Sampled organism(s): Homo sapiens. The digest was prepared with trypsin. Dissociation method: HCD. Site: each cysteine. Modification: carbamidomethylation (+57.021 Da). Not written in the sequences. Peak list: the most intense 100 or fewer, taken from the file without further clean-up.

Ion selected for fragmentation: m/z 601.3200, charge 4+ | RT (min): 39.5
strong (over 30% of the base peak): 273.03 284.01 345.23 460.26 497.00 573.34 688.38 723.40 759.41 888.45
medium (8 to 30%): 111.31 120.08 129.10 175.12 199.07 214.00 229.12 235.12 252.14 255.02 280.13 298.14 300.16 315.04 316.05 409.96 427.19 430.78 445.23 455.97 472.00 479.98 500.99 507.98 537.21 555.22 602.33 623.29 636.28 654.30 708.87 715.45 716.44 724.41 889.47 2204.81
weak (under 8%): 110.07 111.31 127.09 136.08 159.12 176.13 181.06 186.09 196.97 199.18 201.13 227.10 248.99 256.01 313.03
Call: LKYENELALRQGVEADIN(+0.98)GLR
Probability correct: 0.90
Could also be: nothing close
Modified residues: deamidation on N18; Molecular formula: C104H172N30O35; Error: -3.8 ppm; Share of listed intensity explained: 35%; Taxon: Homo sapiens; Residues whose order the peaks leave open: L1-V13, G19-L20
Identified fragments: y1 = 175.12, y3 = 345.23, y4 = 460.26, y5 = 573.34, y6 = 688.38, y7 = 759.41, y8 = 888.45, internal VEA = 300.16, Imm-Y = 136.08, y1 13C = 176.13